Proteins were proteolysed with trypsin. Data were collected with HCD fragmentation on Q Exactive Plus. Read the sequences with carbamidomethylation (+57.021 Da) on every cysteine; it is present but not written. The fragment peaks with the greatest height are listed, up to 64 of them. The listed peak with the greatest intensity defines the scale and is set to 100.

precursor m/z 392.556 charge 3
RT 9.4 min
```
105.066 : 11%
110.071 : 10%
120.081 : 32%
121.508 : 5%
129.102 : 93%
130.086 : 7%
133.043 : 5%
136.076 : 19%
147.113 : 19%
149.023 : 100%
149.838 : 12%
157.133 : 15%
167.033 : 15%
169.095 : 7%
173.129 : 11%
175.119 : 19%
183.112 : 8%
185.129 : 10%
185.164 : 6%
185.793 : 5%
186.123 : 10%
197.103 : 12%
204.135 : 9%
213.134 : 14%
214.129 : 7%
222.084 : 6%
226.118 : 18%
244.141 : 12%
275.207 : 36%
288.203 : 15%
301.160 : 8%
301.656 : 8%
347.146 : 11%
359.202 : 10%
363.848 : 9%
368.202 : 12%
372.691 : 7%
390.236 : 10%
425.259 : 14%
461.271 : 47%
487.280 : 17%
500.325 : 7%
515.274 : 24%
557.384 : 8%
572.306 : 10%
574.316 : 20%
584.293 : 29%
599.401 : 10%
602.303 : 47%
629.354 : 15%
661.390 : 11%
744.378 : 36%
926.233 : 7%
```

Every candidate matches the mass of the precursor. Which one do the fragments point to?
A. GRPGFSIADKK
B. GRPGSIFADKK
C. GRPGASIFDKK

Option A. Matched b and y ions: 10 for A, 7 for B and 6 for C.

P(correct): 99%
Peak identities: imm(F) = 120.081, y1-H2O = 129.102, y1-NH3 = 130.086, y1 = 147.113, b2-NH3 = 197.103, b2 = 214.129, y2 = 275.207, b6++ = 301.656, b4 = 368.202, y3 = 390.236, y4 = 461.271, a5 = 487.280, b5 = 515.274, b6-H2O = 584.293, b6 = 602.303, y6 = 661.390